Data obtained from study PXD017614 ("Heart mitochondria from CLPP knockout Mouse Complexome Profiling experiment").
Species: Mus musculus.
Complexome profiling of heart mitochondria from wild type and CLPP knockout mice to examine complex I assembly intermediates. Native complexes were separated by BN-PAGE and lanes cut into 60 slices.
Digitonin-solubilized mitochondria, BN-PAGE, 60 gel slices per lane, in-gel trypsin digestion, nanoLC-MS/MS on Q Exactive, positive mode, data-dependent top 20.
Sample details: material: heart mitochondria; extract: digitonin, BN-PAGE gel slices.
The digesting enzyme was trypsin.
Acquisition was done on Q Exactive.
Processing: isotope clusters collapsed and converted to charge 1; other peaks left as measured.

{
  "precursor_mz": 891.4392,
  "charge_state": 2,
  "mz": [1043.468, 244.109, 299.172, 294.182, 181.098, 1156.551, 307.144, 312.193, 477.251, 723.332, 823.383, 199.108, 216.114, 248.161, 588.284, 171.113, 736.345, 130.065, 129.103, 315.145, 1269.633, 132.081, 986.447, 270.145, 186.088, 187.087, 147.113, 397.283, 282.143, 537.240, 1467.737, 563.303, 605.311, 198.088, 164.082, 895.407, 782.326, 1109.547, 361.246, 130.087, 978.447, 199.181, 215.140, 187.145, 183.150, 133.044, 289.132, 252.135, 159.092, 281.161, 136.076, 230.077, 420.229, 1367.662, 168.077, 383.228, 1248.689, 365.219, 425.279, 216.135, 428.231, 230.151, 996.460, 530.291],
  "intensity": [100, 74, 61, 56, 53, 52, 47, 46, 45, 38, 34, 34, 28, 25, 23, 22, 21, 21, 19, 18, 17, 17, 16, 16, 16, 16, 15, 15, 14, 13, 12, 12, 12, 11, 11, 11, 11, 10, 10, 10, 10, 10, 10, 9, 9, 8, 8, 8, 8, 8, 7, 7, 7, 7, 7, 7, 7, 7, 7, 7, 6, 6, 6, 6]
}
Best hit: GWAPTLIGYSMQGLC[+57.0215]K, 0.99
PTMs: carbamidomethylation on C15
Chemical formula: C80H124N20O22S2
Share of listed intensity explained: 73%
Backbone bonds with an ion: 13 of 15
Protein: Solute carrier family 25 member 3 (Slc25a3, Q8VEM8)
Position in protein: 117-132
Protein's organism: Mus musculus
Measured neutral mass: 1780.864 Da
What each peak is: 1043.468 -> y9 | 244.109 -> b2 | 299.172 -> int(QGL) | 294.182 -> int(PTL-18) | 181.098 -> int(PT-18) | 1156.551 -> y10 | 307.144 -> y2 | 312.193 -> int(PTL) | 477.251 -> y4 | 823.383 -> y7 | 199.108 -> int(PT) | 216.114 -> a2 | 588.284 -> y5-17 | 171.113 -> int(IG) | 736.345 -> y6 | 129.103 -> y1-18 | 315.145 -> b3 | 1269.633 -> y11 | 986.447 -> y8 | 270.145 -> int(APT) | 186.088 -> int(QG) | 147.113 -> y1 | 1467.737 -> y13 | 605.311 -> y5 | 130.087 -> y1-17 | 215.140 -> int(TL) | 187.145 -> int(TL-28) | 133.044 -> imm(C(cam)) | 289.132 -> y2-18 | 252.135 -> int(APT-18) | 159.092 -> imm(W) | 136.076 -> imm(Y) | 420.229 -> y3 | 383.228 -> int(APTL) | 425.279 -> int(PTLI)